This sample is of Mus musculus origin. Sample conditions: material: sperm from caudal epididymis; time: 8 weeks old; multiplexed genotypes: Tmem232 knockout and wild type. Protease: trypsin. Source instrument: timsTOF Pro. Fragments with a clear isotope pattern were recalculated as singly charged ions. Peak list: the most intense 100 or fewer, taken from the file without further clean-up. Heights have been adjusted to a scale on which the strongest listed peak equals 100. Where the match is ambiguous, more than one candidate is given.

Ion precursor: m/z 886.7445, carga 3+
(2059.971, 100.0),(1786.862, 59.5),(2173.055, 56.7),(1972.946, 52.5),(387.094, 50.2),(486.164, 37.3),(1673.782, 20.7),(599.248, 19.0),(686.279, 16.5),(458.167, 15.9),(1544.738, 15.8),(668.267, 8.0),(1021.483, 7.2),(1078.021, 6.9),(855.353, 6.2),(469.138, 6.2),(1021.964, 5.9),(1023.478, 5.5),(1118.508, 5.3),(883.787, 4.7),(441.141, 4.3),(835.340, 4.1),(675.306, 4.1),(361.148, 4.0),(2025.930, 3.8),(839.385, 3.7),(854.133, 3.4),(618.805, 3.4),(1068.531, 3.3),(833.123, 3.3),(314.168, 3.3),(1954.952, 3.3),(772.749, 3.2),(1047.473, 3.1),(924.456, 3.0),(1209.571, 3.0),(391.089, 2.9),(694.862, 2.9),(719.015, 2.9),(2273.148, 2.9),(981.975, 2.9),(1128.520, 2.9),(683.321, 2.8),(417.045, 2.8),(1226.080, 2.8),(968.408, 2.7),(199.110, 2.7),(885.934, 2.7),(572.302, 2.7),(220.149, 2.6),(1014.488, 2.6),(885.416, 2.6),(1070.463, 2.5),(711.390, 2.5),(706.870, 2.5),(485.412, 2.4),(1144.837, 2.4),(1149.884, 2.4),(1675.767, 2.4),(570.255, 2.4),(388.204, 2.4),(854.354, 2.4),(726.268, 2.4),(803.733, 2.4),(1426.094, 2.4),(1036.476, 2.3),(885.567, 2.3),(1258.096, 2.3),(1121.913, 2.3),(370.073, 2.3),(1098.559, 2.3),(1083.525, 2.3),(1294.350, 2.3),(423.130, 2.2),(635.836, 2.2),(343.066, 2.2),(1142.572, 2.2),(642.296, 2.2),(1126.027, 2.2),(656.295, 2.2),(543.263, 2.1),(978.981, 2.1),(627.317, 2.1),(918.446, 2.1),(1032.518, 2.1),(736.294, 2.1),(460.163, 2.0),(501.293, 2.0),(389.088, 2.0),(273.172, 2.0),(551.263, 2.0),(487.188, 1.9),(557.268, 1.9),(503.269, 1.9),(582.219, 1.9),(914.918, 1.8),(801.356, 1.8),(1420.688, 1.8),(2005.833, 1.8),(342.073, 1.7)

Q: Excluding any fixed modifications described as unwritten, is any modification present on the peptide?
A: Yes, this peptide has cyclised carbamidomethylation on C1.

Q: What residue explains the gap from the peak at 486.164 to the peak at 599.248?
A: The spacing comes out at 113.084. That corresponds to leucine or isoleucine (L/I), residue mass 113.084.

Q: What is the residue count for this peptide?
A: Residues: 22.

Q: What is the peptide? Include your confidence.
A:
1. C(+39.99)NEVLSWLEANQLAEKDEFDHK, 85%

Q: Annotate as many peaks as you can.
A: 314.17 [internal LEA] | 370.07 [b3-NH3] | 387.09 [b3] | 458.17 [a4] | 469.14 [b4-NH3] | 486.16 [b4] | 582.22 [b5-NH3] | 599.25 [b5] | 668.27 [b6-H2O] | 675.31 [y5] | 686.28 [b6] | 854.35 [b7-H2O] | 968.41 [b8-NH3] | 1021.48 [y17-H2O++] | 1021.96 [y17-NH3++] | 1047.47 [y8] | 1078.02 [y18-H2O++] | 1118.51 [y9] | 1258.10 [y21++] | 1544.74 [y13] | 1673.78 [y14] | 1786.86 [y15] | 1954.95 [y16-H2O] | 1972.95 [y16] | 2059.97 [y17] | 2173.06 [y18]

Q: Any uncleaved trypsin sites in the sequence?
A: The sequence shows 1: after K16.

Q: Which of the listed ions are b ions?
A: b3, b4, b5 and b6.

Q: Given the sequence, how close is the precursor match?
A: The calculated m/z is 886.7429, so the error is +1.8 ppm.

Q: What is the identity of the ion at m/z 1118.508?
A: The peak at m/z 1118.508 is y9: the last 9 residues (AEKDEFDHK), charge 1+.